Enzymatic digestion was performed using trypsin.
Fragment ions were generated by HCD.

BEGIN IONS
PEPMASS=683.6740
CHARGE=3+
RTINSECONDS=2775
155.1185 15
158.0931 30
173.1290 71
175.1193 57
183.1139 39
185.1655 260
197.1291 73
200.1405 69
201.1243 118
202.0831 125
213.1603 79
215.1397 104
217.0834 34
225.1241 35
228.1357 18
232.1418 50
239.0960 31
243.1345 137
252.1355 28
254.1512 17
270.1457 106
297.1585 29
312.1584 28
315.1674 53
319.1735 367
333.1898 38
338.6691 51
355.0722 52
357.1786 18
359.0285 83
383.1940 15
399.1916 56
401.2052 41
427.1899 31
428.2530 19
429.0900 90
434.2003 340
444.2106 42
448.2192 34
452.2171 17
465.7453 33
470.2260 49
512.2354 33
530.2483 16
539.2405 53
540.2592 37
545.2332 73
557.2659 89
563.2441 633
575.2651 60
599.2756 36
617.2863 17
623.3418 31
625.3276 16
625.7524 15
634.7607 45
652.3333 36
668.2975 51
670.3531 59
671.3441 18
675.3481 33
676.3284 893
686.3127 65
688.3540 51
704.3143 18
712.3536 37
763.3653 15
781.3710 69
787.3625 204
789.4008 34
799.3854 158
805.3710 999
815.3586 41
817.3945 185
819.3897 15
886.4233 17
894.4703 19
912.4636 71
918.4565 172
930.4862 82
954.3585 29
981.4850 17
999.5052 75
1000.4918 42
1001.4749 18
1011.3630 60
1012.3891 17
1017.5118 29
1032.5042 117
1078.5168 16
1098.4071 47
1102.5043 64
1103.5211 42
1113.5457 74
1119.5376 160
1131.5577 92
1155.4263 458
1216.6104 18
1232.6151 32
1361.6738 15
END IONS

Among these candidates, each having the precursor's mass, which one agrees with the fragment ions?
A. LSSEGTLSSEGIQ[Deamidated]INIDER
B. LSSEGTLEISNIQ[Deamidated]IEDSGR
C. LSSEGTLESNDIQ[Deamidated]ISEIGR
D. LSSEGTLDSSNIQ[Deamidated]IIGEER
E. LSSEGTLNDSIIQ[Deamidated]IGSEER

Choice B, LSSEGTLEISNIQ[Deamidated]IEDSGR. Matches among the b and y ions: 5 for A, 20 for B, 8 for C, 5 for D and 6 for E.

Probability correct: 99%
Fragment annotation:
y1-NH3 158.0931
a2 173.1290
y1 175.1193
b2-H2O 183.1139
int TL-H2O 197.1291
int NI-CO 200.1405
b2 201.1243
int SN 202.0831
int TL 215.1397
int SE 217.0834
int LE-H2O 225.1241
int NI 228.1357
y2 232.1418
int LE 243.1345
b3-H2O 270.1457
int ISN-H2O 297.1585
int ISN 315.1674
y3 319.1735
y6^2 338.6691
int NIQ[Deamidated] 357.1786
b4-H2O 399.1916
int EGTL 401.2052
int ISNI 428.2530
y4 434.2003
int EISN 444.2106
y5-H2O 545.2332
b6-H2O 557.2659
y5 563.2441
b6 575.2651
y6 676.3284
b7 688.3540
y7-H2O 787.3625
a8 789.4008
b8-H2O 799.3854
y7 805.3710
b8 817.3945
b9-H2O 912.4636
y8 918.4565
b9 930.4862
b10-H2O 999.5052
b10 1017.5118
y9 1032.5042
y10-NH3 1102.5043
b11-H2O 1113.5457
y10 1119.5376
b11 1131.5577
y11 1232.6151
y12 1361.6738